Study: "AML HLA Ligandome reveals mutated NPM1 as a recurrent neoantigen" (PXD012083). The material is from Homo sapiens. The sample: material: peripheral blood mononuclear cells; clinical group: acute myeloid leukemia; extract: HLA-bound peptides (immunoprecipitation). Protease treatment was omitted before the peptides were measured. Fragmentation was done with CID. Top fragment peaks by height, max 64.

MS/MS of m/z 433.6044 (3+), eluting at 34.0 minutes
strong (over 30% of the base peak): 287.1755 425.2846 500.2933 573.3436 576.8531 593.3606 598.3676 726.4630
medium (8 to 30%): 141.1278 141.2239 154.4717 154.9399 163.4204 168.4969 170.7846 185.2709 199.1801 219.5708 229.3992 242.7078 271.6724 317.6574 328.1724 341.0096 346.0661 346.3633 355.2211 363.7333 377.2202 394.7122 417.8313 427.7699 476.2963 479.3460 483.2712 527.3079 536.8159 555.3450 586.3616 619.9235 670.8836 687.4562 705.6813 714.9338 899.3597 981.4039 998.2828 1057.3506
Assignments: y5+ 573.3436 | y5++ 287.1755 | b5+ 598.3676 | internal RSQK 500.2933 | y10++ 593.3606 | b10++ 576.8531 | b6+ 726.4630 | b6++ 363.7333 | b6-NH3++ 355.2211 | y3+ 377.2202 | y4+ 476.2963 | b9++ 527.3079 | a2+ 199.1801 | y9++ 536.8159
Proposed sequence: ILRSQKPVMVK
Assignment confidence: 99%
PTMs: none | Elemental formula: C58H107N17O14S | Calculated mass: 1297.7904 Da | Precursor mass error: +0.7 ppm | Share of listed intensity explained: 51% | Backbone bonds with an ion: 8 of 10 | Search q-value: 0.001